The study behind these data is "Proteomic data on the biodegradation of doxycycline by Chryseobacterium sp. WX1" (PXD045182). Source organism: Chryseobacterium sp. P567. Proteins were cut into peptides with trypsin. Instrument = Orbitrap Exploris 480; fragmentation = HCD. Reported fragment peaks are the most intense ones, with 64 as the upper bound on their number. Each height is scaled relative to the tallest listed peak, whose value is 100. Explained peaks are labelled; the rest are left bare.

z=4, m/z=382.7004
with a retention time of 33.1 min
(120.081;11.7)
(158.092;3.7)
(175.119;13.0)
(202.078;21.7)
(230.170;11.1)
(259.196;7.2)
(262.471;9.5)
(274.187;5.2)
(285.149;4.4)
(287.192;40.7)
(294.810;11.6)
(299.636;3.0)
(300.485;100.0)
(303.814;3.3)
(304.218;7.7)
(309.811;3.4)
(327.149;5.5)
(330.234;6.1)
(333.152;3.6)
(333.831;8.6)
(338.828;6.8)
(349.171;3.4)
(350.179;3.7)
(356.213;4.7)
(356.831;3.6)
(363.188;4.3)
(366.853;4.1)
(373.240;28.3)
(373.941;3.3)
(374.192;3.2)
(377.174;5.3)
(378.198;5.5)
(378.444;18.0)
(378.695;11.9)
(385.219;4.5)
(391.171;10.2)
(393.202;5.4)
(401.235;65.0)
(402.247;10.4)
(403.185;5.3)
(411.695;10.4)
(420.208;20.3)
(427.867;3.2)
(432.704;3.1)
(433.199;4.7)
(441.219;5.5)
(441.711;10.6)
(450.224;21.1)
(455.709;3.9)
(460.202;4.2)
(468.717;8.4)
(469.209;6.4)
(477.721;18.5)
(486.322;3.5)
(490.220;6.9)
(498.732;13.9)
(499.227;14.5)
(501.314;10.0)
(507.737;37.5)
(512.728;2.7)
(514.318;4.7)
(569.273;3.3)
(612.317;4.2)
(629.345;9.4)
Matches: unassigned